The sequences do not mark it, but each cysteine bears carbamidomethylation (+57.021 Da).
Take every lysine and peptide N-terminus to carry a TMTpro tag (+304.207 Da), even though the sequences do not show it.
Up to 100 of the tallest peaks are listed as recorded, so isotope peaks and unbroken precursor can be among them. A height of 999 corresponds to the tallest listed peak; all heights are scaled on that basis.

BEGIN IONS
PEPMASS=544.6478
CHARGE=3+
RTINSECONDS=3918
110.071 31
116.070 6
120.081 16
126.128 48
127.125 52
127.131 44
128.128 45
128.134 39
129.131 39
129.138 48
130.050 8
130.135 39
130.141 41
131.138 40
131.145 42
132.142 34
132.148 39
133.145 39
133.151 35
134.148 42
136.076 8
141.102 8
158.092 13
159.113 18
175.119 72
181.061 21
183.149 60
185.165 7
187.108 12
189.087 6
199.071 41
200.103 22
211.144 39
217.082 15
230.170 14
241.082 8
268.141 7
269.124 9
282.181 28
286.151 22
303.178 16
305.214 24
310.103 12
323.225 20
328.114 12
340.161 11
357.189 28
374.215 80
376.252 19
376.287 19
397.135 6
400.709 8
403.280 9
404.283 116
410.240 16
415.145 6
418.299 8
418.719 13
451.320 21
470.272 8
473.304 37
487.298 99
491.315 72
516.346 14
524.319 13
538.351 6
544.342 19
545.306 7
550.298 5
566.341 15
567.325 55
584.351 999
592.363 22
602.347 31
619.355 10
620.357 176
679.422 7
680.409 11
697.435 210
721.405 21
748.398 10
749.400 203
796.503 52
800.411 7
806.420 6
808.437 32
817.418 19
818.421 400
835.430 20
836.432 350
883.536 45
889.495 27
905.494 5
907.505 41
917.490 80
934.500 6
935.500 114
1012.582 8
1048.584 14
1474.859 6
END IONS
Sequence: VSEESVLPLAQR
Probability: 99%
Mods: only the fixed ones
Calculated mass: 1630.9215 Da
Mass error: +0.1 ppm
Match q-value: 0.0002
Source protein: Apoptotic chromatin condensation inducer in the nucleus (Acin1, E9PST5)
Taxon: Rattus norvegicus
Neutral mass: 1630.922 Da
Residues the ladder does not order: none
Ions assigned: 126.128 is reporter ion, 127.125 is reporter ion, 127.131 is reporter ion, 128.128 is reporter ion, 128.134 is reporter ion, 129.131 is reporter ion, 129.138 is reporter ion, 130.135 is reporter ion, 130.141 is reporter ion, 131.138 is reporter ion, 131.145 is reporter ion, 132.142 is reporter ion, 132.148 is reporter ion, 133.145 is reporter ion, 133.151 is reporter ion, 134.148 is reporter ion, 158.092 is y1-NH3, 159.113 is int(SV-CO), 175.119 is y1, 183.149 is int(LP-CO), 187.108 is int(SV), 189.087 is int(SE-CO), 199.071 is int(SE-H2O), 200.103 is int(AQ), 211.144 is int(LP), 217.082 is int(SE), 282.181 is int(PLA), 286.151 is y2-NH3, 303.178 is y2, 305.214 is cleaved tag, 357.189 is y3-NH3, 374.215 is y3, 376.287 is a1, 404.283 is b1, 410.240 is int(PLAQ), 470.272 is y4-NH3, 473.304 is b2-H2O, 487.298 is y4, 491.315 is b2, 567.325 is y5-NH3, 584.351 is y5, 592.363 is a3, 602.347 is b3-H2O, 620.357 is b3, 680.409 is y6-NH3, 697.435 is y6, 721.405 is a4, 749.400 is b4, 796.503 is y7, 808.437 is a5, 818.421 is b5-H2O, 836.432 is b5, 883.536 is y8, 907.505 is a6, 917.490 is b6-H2O, 935.500 is b6, 1012.582 is y9, 1048.584 is b7

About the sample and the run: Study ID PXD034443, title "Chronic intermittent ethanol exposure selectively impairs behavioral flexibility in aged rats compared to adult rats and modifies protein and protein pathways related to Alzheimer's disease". Origin (species): Rattus norvegicus. The peptides result from digestion with trypsin. Mass spectrometer: Q Exactive HF.